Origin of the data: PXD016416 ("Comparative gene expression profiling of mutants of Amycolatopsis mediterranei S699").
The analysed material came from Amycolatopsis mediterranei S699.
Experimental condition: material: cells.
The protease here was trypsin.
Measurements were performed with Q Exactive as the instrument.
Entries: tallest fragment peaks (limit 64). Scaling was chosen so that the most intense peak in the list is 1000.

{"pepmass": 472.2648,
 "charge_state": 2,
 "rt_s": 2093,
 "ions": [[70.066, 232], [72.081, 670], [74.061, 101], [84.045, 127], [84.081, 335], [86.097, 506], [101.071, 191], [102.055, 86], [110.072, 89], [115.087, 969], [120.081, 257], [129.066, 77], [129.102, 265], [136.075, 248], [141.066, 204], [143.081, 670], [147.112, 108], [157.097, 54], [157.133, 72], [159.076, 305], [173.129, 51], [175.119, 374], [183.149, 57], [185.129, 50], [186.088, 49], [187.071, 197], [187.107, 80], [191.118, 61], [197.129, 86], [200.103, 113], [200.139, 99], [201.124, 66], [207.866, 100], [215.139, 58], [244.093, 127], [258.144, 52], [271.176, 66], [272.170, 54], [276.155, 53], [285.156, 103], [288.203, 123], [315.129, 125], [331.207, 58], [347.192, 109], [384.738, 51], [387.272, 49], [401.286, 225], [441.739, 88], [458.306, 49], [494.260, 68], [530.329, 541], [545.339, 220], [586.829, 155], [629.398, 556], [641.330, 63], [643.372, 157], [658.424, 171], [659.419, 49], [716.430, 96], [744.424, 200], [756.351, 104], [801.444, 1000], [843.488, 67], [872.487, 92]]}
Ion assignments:
801.444,y7
115.087,a2
72.081,immonium V
143.081,b2
629.398,y5
530.329,y4
86.097,immonium L/I
175.119,y1
401.286,y3
744.424,y6
101.071,int. AG-CO
84.045,immonium E-H2O
244.093,int. AGD
315.129,b4
288.203,y2
200.103,b3
872.487,y8
102.055,immonium E
129.066,int. AG
271.176,y2-NH3
Top candidate: AAGDVELLR
Chance of being right: 99%
Modifications: none
Monoisotopic mass: 942.5134 Da
Mass error: +1.7 ppm
Protein's organism: Amycolatopsis mediterranei
Order taken from the database: none
Looks chimeric with: VGQISAVIR, charge 2, m/z 471.79; its peaks: b2 157.097, b3 285.156, y3 387.272, y4 458.306, y5 545.339, y6 658.424